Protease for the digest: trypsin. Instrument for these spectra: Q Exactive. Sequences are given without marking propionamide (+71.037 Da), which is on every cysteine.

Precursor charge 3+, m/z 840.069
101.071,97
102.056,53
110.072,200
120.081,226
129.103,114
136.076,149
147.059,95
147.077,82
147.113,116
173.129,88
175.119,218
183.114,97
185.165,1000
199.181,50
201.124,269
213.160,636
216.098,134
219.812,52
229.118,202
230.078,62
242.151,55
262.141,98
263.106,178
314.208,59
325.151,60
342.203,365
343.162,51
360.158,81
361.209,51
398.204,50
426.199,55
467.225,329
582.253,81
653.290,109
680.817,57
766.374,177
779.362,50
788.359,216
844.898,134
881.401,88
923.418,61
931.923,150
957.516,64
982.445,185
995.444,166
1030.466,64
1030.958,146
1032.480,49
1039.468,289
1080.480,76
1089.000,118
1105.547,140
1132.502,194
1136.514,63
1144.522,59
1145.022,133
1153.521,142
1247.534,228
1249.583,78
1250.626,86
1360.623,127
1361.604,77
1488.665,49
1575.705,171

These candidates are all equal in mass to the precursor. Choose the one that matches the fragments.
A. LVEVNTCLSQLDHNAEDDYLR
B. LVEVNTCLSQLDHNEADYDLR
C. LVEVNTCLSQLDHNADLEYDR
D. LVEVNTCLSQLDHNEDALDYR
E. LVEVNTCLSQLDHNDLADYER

LVEVNTCLSQLDHNDLADYER, option E.

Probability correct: 0.99
Fragment ions: 185.165 a2; 213.160 b2; 342.203 b3; 467.225 y3; 1039.468 y17 2+; 201.124 internal LS; 1247.534 y10; 175.119 y1; 788.359 y13 2+; 229.118 internal VE; 110.072 Imm-H; 1132.502 y9; 982.445 y16 2+; 766.374 y6; 1575.705 y13; 995.444 y8; 931.923 y15 2+; 136.076 Imm-Y; 1030.958 y17-NH3 2+; 1153.521 y19 2+; 844.898 y14 2+; 216.098 internal NT; 1145.022 y19-H2O 2+ isotope; 1360.623 y11; 1089.000 y18 2+; 653.290 y5; 101.071 Imm-Q; 183.114 internal LS-H2O; 881.401 y7; 173.129 internal LS-CO; 582.253 y4; 1080.480 y18-NH3 2+; 1030.466 y17-H2O 2+; 230.078 internal ND; 325.151 internal EVN-H2O; 314.208 a3; 1144.522 y19-H2O 2+; 680.817 y11 2+; 242.151 internal QL; 102.056 Imm-E; 343.162 internal EVN; 1488.665 y12